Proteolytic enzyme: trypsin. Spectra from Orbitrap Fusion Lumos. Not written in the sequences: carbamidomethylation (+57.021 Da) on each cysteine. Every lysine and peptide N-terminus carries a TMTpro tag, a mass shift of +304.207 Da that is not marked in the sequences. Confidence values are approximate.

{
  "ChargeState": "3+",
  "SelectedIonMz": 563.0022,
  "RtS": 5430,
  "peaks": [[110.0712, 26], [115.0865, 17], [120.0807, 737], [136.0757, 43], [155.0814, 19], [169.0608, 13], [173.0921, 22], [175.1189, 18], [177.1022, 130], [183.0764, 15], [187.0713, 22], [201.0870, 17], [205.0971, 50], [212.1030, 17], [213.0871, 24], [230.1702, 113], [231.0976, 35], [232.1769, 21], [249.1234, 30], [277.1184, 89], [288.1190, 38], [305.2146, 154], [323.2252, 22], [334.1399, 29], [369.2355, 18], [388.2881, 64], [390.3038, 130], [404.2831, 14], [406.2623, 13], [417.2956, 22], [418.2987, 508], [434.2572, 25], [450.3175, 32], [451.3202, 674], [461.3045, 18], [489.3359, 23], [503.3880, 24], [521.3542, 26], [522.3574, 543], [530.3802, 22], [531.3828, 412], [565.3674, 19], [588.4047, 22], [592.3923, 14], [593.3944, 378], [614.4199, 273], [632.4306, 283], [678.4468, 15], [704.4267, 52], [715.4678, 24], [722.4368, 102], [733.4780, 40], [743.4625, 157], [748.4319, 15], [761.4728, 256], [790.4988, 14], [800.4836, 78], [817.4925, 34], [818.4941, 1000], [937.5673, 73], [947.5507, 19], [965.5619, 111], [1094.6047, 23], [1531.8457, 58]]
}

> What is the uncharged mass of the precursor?
(m/z − 1.00728) × 3 = 1685.985 Da.

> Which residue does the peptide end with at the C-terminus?
Lysine [K].

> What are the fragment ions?
y1 +K = 451.3202; y2 +A = 522.3574; y3 +A = 593.3944; y4 +E = 722.4368; b1 +I = 418.2987; b2 +I = 531.3828; b3 +T = 632.4306; b4 +E = 761.4728; b5 +G = 818.4941; b6 +F = 965.5619; b7 +E = 1094.6047; y4-H2O = 704.4267; b3-H2O = 614.4199; b4-H2O = 743.4625; b5-H2O = 800.4836; b6-H2O = 947.5507; a1 = 390.3038; a2 = 503.3880; a4 = 733.4780; a5 = 790.4988; a6 = 937.5673; EG-H2O internal = 169.0608; EA-CO internal = 173.0921; GF-CO internal = 177.1022; EA-H2O internal = 183.0764; EG internal = 187.0713; EA internal = 201.0870; GF internal = 205.0971; TE-H2O internal = 213.0871; TE internal = 231.0976; FE-CO internal = 249.1234; FE internal = 277.1184; TEG internal = 288.1190; EGF internal = 334.1399; Imm-F = 120.0807; intact tag = 305.2146

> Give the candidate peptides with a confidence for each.
IITEGFEAAK
Confidence: 0.99
Not ruled out: n/a

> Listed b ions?
b1, b2, b3, b4, b5, b6 and b7.